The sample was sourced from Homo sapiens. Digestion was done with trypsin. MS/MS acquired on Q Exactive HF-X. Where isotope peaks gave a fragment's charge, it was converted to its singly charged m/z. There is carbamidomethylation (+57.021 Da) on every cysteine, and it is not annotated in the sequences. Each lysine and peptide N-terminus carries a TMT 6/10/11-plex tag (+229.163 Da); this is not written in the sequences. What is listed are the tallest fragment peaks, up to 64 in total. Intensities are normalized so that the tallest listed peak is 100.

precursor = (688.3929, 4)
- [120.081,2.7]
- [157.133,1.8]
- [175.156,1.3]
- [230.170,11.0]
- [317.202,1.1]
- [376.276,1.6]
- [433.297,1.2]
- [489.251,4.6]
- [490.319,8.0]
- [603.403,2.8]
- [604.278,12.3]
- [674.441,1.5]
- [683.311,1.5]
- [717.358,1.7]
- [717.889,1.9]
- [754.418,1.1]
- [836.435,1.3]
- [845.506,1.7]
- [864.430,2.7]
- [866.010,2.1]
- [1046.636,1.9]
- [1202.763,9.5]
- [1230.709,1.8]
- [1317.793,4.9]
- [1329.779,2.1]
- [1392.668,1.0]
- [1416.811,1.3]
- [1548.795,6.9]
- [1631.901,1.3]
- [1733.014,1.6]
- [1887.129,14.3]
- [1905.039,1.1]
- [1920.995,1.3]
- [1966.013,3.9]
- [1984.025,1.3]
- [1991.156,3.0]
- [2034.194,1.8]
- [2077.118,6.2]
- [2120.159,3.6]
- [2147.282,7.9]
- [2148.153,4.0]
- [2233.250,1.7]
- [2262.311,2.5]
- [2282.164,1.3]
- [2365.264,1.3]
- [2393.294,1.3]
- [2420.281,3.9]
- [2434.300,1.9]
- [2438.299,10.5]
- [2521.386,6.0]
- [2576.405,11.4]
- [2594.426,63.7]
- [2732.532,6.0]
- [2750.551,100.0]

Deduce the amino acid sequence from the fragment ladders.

The precursor has m/z 688.3929 and charge 4+, which gives a neutral mass of 2749.542 Da.

y series, read from the C-terminus, starting from water plus a proton (19.018):
y1 376.276: +357.258 = K(+229.16)
y2 433.297: +57.021 = G
y3 490.319: +57.022 = G
y4 603.403: +113.084 = L/I
y5 674.441: +71.038 = A
y7 845.506: +171.065 = perhaps G + N (order unknown)
y8 1202.763: +357.257 = K(+229.16)
y9 1317.793: +115.030 = D
y 1887.129: +569.336 = a stretch of undetermined residues
y 2034.194: +147.065 = F
y 2147.282: +113.088 = L/I
y 2262.311: +115.029 = D
From the final y ion to the full peptide (MH+): 488.24 = a stretch of undetermined residues

The b-ion series, read from the N-terminus, with a start of 1.007 (one proton):
b1 317.202: +316.195 = S with the terminal +229.16
b3 489.251: +172.049 = perhaps D + G (order unknown)
b4 604.278: +115.027 = D
b5 717.358: +113.080 = L/I
b6 864.430: +147.072 = F
b 1548.795: +684.365 = a stretch of undetermined residues
b 2077.118: +528.323 = a stretch of undetermined residues
b 2148.153: +71.035 = A

What the steps support is S[gap 172.049]DLF[gap 569.336]DK[gap 171.065]ALGGK; they leave the rest open. I and L are not distinguished.

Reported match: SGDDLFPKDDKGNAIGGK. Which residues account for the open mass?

- GD: calculated 172.048, observed 172.049
- PK[+229.1629]D: calculated 569.338, observed 569.336
- GN: calculated 171.064, observed 171.065
Peptide mass: 2749.542 Da (calculated).

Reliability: 0.99
Labelled peaks:
| m/z | ion |
|---|---|
| 120.081 | F immonium |
| 230.170 | whole tag |
| 317.202 | b1 |
| 376.276 | y1 |
| 433.297 | y2 |
| 489.251 | b3 |
| 490.319 | y3 |
| 603.403 | y4 |
| 604.278 | b4 |
| 674.441 | y5 |
| 717.358 | b5 |
| 754.418 | b15 3+ |
| 836.435 | a6 |
| 845.506 | y7 |
| 864.430 | b6 |
| 1202.763 | y8 |
| 1317.793 | y9 |
| 1548.795 | b10 |
| 1887.129 | y12 |
| 2034.194 | y13 |
| 2077.118 | b13 |
| 2120.159 | a14 |
| 2147.282 | y14 |
| 2148.153 | b14 |
| 2262.311 | y15 |
| 2750.551 | prec |